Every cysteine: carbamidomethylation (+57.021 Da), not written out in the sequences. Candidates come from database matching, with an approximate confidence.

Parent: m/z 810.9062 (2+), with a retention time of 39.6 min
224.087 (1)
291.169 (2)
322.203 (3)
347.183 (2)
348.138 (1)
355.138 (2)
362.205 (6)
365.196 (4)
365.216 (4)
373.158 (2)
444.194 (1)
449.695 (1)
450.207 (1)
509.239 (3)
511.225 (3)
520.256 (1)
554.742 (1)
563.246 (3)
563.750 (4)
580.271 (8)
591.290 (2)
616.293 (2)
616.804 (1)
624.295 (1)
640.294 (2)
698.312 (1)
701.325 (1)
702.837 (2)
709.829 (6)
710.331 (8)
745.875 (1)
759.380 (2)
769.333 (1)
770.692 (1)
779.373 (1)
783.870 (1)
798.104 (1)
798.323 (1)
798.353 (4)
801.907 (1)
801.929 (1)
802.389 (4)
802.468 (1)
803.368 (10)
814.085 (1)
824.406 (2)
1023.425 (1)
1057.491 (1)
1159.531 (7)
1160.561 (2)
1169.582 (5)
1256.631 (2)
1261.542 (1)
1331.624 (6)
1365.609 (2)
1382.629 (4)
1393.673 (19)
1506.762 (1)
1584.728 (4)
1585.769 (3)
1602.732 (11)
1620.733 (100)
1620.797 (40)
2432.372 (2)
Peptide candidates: {"NIHSGNSASSTSIFAK": "90%"}
Formula: C68H109N21O25
Calculated mass: 1619.7903 Da
Precursor mass error: +4.6 ppm
Cleavages seen: 7 of 15
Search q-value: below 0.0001
Neutral mass: 1619.798 Da
Order not shown by the fragments: N6-S7, A8-I13, F14-K16
Peak assignments: 1620.797 = prec; 1393.673 = y14; 710.331 = b7; 1169.582 = y12; 802.389 = prec-NH3 2+; 365.196 = b3; 563.750 = b12-NH3 2+; 365.216 = y3; 509.239 = b5; 563.246 = b12-H2O 2+; 1256.631 = y13; 347.183 = b3-H2O; 801.907 = prec-H2O 2+; 1506.762 = y15

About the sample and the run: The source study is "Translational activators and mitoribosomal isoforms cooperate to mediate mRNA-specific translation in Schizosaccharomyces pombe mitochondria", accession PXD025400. This sample is of Schizosaccharomyces pombe 927 origin. The study identifies translational activators (Cbp7, Cbp8) and partners controlling Cytb and Cox1 synthesis in fission yeast mitochondria. cMyc-tagged Cbp7, Mrh5 and Ppr4 were immunoprecipitated from mitochondrial extracts, with an untagged wild type as control, and co-purifying proteins were identified by LC-MS/MS. Conditions of this sample: material: mitochondria; extract: anti-cMyc immunoprecipitate. Enzyme: trypsin. What were the spectra measured on? timsTOF Pro.